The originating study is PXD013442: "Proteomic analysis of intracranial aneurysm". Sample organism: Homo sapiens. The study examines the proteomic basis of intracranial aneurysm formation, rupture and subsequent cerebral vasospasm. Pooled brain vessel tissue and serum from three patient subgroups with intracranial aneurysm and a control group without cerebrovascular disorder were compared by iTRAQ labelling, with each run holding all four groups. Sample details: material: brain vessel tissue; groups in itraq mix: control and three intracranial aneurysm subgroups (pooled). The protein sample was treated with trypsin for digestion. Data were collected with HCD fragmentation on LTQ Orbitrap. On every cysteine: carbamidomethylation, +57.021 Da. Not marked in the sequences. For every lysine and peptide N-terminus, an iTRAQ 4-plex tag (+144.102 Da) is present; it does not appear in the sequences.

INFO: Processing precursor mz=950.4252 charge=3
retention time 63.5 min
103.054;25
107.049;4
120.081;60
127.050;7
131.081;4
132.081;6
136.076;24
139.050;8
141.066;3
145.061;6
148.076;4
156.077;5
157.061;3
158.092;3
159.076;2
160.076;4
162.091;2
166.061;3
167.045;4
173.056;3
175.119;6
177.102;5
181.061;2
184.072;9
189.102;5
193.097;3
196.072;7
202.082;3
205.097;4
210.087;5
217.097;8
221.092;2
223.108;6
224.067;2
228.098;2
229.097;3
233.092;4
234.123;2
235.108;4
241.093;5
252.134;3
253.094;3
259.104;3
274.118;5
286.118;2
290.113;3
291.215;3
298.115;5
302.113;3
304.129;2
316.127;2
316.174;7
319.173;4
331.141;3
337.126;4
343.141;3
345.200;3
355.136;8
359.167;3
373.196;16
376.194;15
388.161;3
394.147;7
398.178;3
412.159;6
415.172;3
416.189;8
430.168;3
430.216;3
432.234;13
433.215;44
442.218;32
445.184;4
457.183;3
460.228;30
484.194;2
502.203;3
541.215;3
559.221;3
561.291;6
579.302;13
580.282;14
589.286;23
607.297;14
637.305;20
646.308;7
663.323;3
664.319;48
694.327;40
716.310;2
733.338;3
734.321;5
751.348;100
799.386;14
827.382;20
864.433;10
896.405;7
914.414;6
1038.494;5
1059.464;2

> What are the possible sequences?
GGGGSFGYSYGGGSGGGFSASSLGGGFGGGSR
Match confidence: high, 99%

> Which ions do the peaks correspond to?
y1 175.119, y3 319.173, y4 376.194, y5 433.215, y6 580.282, y7 637.305, y8 694.327, y9 751.348, y10 864.433, y12 1038.494, b3 316.174, b4 373.196, b5 460.228, b6 607.297, b7 664.319, b8 827.382, b9 914.414, y1-NH3 158.092, y4-NH3 359.167, y5-NH3 416.189, y9-H2O 733.338, y9-NH3 734.321, b5-H2O 442.218, b6-H2O 589.286, b7-H2O 646.308, b9-H2O 896.405, b10-H2O 1059.464, a4 345.200, a5 432.234, a6 579.302, a8 799.386, internal GS-H2O 127.050, internal SA-CO 131.081, internal SA-H2O 141.066, internal GS 145.061, internal SA 159.076, internal FG-CO 177.102, internal GGS-H2O 184.072, internal GY-CO 193.097, internal GGS 202.082, internal FG 205.097, internal SF-H2O 217.097, internal GY 221.092, internal SF 235.108, internal GGGS 259.104, immonium F 120.081, immonium Y 136.076

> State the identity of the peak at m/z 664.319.
m/z 664.319 is assigned as b7, that is, the first 7 residues (GGGGSFG), charge 1+.

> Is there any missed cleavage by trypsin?
No.

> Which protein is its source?
Keratin, type I cytoskeletal 9 (KRT9, P35527), residues 64 to 95.

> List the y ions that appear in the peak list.
y1, y3, y4, y5, y6, y7, y8, y9, y10 and y12.